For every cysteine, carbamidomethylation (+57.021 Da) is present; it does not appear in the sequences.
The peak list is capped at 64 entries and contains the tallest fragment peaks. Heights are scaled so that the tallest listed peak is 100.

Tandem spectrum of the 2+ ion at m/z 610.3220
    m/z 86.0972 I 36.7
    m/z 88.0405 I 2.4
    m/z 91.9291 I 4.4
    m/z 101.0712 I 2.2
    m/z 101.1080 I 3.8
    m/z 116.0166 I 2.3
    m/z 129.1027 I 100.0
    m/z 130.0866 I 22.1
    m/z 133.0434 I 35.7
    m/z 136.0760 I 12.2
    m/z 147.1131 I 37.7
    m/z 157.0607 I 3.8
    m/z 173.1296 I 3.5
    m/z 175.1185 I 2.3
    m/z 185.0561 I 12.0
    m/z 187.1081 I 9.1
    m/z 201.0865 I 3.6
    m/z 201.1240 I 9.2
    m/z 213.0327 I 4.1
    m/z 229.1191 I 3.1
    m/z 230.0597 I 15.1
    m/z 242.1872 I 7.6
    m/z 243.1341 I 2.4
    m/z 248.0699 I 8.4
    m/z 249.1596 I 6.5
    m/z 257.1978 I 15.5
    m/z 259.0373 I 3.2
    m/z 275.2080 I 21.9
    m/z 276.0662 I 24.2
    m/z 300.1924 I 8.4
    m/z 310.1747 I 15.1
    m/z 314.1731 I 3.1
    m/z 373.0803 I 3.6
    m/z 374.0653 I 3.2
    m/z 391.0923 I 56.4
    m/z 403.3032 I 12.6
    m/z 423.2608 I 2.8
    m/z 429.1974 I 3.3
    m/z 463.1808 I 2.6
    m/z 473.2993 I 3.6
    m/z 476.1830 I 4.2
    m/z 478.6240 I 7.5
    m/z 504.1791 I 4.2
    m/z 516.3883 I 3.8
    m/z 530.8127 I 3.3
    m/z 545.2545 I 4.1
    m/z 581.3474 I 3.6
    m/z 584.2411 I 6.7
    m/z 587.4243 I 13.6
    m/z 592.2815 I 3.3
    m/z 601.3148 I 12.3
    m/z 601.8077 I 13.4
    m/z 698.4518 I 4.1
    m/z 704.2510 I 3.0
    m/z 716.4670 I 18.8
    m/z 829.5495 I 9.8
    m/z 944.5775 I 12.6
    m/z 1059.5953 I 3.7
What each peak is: 147.1131 = y1 +K, 275.2080 = y2 +K, 403.3032 = y3 +K, 516.3883 = y4 +L, 587.4243 = y5 +A, 716.4670 = y6 +E, 829.5495 = y7 +L, 944.5775 = y8 +D, 276.0662 = b2 +CD, 391.0923 = b3 +D, 504.1791 = b4 +L, 704.2510 = b6 +EA, 129.1027 = y1-H2O, 130.0866 = y1-NH3, 257.1978 = y2-H2O, 698.4518 = y6-H2O, 373.0803 = b3-H2O, 133.0434 = a1, 248.0699 = a2, 476.1830 = a4, 601.3148 = precursor-H2O++, 601.8077 = precursor-NH3++, 201.0865 = int EA, 201.1240 = int DL-CO, 229.1191 = int DL, 242.1872 = int LK, 243.1341 = int LE, 314.1731 = int LEA, 429.1974 = int DLEA, 86.0972 = immonium L/I, 88.0405 = immonium D, 101.1080 = immonium K
Best match: CDDLEALKKK - secure
Formula: C51H90N14O18S
Monoisotopic mass: 1218.6278 Da
Share of listed intensity explained: 78%
Bond coverage: 8 of 9
From protein: Integrin beta-1 (Itgb1, P09055)
Taxon: Mus musculus
Precursor neutral mass: 1218.629 Da
Order taken from the database: C1-D2

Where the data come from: Species: Mus musculus. Experimental condition: strain: GAN-KP gastric cancer cells; material: extracellular vesicles from conditioned medium. The proteins underwent trypsin digestion. Mass spectrometer: Q Exactive.